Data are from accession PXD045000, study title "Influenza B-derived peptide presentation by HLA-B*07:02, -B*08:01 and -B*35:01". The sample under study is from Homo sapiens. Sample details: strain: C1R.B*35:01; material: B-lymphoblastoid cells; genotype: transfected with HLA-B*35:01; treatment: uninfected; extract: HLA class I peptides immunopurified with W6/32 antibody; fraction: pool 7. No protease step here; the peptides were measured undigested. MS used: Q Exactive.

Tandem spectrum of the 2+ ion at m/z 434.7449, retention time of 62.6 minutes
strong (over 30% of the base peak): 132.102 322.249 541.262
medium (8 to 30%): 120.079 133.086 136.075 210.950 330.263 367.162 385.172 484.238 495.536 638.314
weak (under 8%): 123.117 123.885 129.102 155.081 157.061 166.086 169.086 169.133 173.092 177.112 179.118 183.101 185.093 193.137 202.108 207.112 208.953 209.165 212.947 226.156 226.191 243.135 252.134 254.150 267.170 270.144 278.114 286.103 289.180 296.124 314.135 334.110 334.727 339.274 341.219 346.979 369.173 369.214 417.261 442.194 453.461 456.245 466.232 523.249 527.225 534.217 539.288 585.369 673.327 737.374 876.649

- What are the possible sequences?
  DPTAVGPVL
Confidence: high

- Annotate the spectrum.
  541.26,b6
132.10,y1
367.16,b4-18
385.17,b4
484.24,b5
638.31,b7
314.14,b3
296.12,b3-18
173.09,int. TA
369.21,int. PTAV
252.13,int. PTA-18
270.14,int. PTA
523.25,b6-18
254.15,int. VGP
466.23,b5-18
456.25,a5
155.08,int. GP
185.09,a2

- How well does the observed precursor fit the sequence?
  Computed m/z 434.7424, giving +5.8 ppm error.

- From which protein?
  Peroxisome proliferator-activated receptor gamma coactivator-related protein 1 (PPRC1, Q5VV67), residues 593 to 601.